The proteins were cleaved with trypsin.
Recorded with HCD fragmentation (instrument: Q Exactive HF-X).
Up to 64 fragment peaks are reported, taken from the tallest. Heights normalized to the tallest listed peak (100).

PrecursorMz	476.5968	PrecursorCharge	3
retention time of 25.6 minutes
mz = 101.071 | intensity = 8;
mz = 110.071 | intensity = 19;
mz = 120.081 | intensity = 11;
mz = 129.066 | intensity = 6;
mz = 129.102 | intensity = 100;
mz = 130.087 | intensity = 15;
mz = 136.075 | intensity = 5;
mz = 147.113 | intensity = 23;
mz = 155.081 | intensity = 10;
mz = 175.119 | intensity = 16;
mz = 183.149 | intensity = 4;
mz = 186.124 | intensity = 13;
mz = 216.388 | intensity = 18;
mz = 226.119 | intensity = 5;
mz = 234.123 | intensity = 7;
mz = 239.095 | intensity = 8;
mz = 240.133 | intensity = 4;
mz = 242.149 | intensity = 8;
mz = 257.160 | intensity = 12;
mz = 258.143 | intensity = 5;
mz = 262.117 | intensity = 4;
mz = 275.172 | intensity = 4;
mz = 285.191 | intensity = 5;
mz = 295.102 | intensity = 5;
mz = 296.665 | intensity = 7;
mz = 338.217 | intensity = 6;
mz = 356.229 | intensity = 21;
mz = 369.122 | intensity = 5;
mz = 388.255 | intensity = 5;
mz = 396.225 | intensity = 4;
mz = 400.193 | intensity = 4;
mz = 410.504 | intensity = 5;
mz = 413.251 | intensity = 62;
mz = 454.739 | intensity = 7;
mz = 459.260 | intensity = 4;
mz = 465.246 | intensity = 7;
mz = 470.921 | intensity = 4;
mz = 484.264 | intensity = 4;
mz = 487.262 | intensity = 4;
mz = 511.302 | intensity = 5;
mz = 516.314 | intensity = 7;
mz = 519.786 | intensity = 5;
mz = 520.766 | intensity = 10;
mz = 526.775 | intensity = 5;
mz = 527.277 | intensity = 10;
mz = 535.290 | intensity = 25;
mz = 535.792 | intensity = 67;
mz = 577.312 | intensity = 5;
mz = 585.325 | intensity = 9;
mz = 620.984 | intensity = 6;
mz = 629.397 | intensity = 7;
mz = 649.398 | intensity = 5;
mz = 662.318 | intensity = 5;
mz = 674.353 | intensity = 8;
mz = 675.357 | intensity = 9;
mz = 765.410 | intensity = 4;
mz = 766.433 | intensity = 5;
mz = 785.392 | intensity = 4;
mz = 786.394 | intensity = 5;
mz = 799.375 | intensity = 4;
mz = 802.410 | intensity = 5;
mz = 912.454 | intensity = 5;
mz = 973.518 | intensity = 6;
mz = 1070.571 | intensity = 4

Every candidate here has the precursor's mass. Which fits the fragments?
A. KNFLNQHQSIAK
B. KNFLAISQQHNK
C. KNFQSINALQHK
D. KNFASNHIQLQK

D: KNFASNHIQLQK. Matching b and y ions: 2 for A, 2 for B, 2 for C and 13 for D.

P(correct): 99%
Peaks accounted for:
- imm(Q), 101.071
- imm(H), 110.071
- imm(F), 120.081
- y1-H2O, 129.102
- y1-NH3, 130.087
- y1, 147.113
- b2-NH3, 226.119
- y2-H2O, 257.160
- y2-NH3, 258.143
- y2, 275.172
- y3, 388.255
- b7²⁺, 400.193
- precursor-NH3³⁺, 470.921
- y8²⁺, 484.264
- y4, 516.314
- y9²⁺, 519.786
- b9²⁺, 520.766
- b10²⁺, 577.312
- y5, 629.397
- b6, 662.318
- b7, 799.375
- b8, 912.454